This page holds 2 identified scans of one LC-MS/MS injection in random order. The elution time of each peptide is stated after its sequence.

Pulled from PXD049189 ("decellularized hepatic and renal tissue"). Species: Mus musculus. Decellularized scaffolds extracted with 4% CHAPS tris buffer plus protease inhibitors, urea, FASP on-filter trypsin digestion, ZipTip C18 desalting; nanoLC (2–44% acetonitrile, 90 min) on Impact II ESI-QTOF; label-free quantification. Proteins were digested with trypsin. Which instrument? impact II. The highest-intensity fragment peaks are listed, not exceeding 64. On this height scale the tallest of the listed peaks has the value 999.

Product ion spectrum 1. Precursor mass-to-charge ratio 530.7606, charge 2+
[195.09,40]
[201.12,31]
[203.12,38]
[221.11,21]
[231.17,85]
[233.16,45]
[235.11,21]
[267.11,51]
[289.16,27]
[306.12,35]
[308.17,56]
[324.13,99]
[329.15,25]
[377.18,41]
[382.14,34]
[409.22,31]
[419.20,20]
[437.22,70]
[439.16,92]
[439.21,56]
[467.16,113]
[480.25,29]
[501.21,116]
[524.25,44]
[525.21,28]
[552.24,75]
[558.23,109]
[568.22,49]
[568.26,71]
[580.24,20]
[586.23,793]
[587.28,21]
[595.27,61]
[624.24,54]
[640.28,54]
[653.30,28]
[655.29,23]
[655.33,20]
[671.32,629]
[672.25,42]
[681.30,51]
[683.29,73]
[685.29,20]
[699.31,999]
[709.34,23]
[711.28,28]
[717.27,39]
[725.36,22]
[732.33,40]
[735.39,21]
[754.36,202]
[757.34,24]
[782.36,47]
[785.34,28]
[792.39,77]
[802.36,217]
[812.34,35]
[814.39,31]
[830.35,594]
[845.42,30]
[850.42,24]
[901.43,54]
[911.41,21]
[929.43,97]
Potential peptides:
- FDEHGIMVL: 0.90
Ion assignments: 699.31 = b6 | 586.23 = b5 | 671.32 = a6 | 830.35 = b7 | 802.36 = a7 | 558.23 = a5 | 324.13 = internal-EHG | 929.43 = b8 | 439.16 = internal-DEHG | 231.17 = y2 | 437.22 = internal-EHGI | 308.17 = internal-HGI | 439.21 = internal-HGIM | 901.43 = a8 | 267.11 = internal-EH | 681.30 = b6-H2O | 568.22 = b5-H2O | 195.09 = internal-HG | 812.34 = b7-H2O | 306.12 = internal-EHG-H2O | 382.14 = internal-DEH | 235.11 = a2 | 911.41 = b8-H2O
tR = 104.7 min

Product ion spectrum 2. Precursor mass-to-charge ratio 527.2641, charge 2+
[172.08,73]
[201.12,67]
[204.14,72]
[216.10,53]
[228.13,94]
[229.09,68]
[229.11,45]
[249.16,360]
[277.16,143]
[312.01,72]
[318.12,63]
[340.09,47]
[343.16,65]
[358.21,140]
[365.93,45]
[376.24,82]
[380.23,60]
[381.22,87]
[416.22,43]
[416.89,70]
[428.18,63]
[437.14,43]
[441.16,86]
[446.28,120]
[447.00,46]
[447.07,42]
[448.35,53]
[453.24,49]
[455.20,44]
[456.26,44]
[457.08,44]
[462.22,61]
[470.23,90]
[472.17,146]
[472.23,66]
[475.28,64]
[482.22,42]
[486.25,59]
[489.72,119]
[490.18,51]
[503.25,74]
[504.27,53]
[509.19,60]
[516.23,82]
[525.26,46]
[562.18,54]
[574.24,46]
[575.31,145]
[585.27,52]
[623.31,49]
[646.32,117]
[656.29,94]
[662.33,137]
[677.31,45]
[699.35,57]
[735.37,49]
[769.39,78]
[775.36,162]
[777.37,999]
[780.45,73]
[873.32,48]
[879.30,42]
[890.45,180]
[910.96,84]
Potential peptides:
- YLDSEASIR: 0.95
Ion assignments: 777.37 = y7 | 249.16 = a2 | 890.45 = y8 | 575.31 = y5 | 277.16 = b2 | 358.21 = y3-NH3 | 446.28 = y4
tR = 32.4 min